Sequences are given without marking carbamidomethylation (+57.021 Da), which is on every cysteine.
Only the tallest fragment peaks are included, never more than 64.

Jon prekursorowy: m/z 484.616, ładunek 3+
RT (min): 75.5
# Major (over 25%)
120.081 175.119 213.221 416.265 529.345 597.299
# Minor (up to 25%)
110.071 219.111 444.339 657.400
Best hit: LDRPDVVQLLQR - 0.90
Modified residues: none | Molecular formula: C63H110N20O19 | Intensity explained: 52% | Neutral mass: 1450.826 Da | Residues the ladder does not order: L1-D5, L10-Q11
Ion assignments:
175.119 y1
416.265 y3
529.345 y4
597.299 b5
657.400 y5

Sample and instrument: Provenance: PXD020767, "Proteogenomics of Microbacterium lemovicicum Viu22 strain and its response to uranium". The sample under study is from Microbacterium sp. LEw-1055. Sample details: strain: Viu22. Cleaved with trypsin. Instrument used: Q Exactive HF.